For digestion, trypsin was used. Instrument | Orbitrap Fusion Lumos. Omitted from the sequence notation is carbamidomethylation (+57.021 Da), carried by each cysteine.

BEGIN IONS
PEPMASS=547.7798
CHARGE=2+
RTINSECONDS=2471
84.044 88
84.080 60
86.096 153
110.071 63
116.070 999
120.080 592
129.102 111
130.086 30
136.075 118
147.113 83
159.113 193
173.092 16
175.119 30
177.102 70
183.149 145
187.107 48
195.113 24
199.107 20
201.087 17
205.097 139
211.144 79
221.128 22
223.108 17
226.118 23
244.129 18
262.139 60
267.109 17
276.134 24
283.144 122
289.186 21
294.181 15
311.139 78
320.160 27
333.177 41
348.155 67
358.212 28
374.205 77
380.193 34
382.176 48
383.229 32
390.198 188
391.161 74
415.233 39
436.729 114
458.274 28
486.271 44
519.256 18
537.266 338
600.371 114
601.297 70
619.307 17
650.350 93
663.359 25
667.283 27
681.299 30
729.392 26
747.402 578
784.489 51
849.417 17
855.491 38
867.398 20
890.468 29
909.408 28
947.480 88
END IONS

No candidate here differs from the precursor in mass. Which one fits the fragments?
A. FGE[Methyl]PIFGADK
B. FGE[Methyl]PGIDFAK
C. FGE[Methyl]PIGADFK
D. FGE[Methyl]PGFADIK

A.

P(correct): 0.90
Assigned peaks: {"84.080": "imm K-NH3", "86.096": "imm L/I", "120.080": "imm F", "129.102": "y1-H2O", "130.086": "y1-NH3", "147.113": "y1", "173.092": "internal-GE[Methyl]-CO", "177.102": "a2", "183.149": "internal-PI-CO", "201.087": "internal-GE[Methyl]", "205.097": "b2", "211.144": "internal-PI", "244.129": "y2-H2O", "262.139": "y2", "276.134": "internal-FGA", "320.160": "a3", "333.177": "y3", "348.155": "b3", "358.212": "internal-PIF", "374.205": "y7++", "390.198": "y4", "391.161": "internal-FGAD", "415.233": "internal-PIFG", "436.729": "y8-H2O++", "486.271": "internal-PIFGA", "519.256": "y5-H2O", "537.266": "y5", "601.297": "internal-PIFGAD", "650.350": "y6", "729.392": "y7-H2O", "747.402": "y7", "890.468": "y8", "947.480": "y9"}